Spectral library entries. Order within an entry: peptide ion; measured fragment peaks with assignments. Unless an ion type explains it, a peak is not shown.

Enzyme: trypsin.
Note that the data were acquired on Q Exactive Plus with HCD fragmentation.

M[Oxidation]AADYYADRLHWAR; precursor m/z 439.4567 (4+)
136.075  100 [immonium Y]
143.081  4 [int AA]
155.080  4 [b2-CH4SO]
159.090  18 [immonium W]
175.118  22 [y1]
191.084  7 [a2]
208.107  6 [y3-NH3++]
219.079  5 [b2]
246.154  8 [y2]
341.143  10 [b4-CH4SO]
342.186  4 [y8+++]
342.519  4 [y8+++ iso1]
405.142  4 [b4]
419.740  19 [y6++]
432.232  18 [y3]
477.258  14 [y7++]
504.208  9 [b5-CH4SO]
512.772  62 [y8++]
569.289  7 [y4]
594.303  35 [y9++]
675.833  15 [y10++]
682.372  6 [y5]
733.343  8 [y11++]
733.850  8 [y11++ iso1]
Estimated confidence: high, 99%

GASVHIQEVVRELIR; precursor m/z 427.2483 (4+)
129.065  22 [b2]
158.091  4 [y1-NH3]
159.112  38 [int SV-CO]
175.118  26 [y1]
187.107  4 [int SV]
223.154  22 [int HI-CO]
237.133  7 [int VH]
242.148  3 [int IQ]
251.148  13 [int HI]
306.154  14 [int SVH-H2O]
324.164  17 [int SVH]
393.250  6 [y6++]
401.284  6 [y3]
437.248  2 [int SVHI]
442.784  16 [y7++]
464.605  84 [y11+++]
497.628  6 [y12+++]
507.305  14 [y8++]
508.247  2 [int HIQE]
526.638  10 [y13+++]
562.329  6 [y9-H2O++]
562.824  11 [y9-NH3++]
571.334  71 [y9++]
619.368  3 [y10-NH3++]
627.875  100 [y10++]
669.400  6 [y5-NH3]
687.890  5 [y11-NH3++]
696.404  51 [y11++]
768.468  6 [y6-NH3]
867.534  3 [y7-NH3]
996.579  4 [y8-NH3]
1124.633  4 [y9-NH3]
Estimated confidence: high, 99%